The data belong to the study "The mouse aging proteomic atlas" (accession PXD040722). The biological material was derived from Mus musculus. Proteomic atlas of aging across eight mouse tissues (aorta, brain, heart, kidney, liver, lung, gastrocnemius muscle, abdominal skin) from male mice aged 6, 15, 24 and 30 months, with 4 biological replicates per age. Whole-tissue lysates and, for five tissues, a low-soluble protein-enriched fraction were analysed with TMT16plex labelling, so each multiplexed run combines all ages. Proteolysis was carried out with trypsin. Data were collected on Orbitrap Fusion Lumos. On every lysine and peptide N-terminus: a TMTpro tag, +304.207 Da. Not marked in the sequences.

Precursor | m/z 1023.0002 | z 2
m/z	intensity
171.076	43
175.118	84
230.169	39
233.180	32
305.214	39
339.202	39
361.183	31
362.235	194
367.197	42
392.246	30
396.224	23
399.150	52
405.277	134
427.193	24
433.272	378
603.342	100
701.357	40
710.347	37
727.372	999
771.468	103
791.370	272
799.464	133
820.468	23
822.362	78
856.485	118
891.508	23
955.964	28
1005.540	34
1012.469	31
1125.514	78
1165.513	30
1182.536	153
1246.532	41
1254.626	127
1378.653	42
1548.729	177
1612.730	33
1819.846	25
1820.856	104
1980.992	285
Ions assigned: y1 +R = 175.118, y3 +GE = 361.183, y7 = 791.370, y12 = 1246.532, y16 = 1612.730, b1 +G = 362.235, b2 +A = 433.272, b4 +P[Oxidation]G = 603.342, b6 +PV = 799.464, b7 +G = 856.485, b11 = 1254.626, y7-CH4SO = 727.372, y10-CH4SO = 1012.469, y11-CH4SO = 1125.514, y12-CH4SO = 1182.536, y14-CH4SO = 1378.653, y16-CH4SO = 1548.729, a2 = 405.277, a6 = 771.468, internal P[Oxidation]GPV = 367.197, internal P[Oxidation]P[Oxidation]GD = 399.150, cleaved tag = 305.214
Sequences that fit:
1. GAP[Oxidation]GPVGP[Oxidation]P[Oxidation]GDP[Oxidation]GLM[Oxidation]GER (prob. 0.40)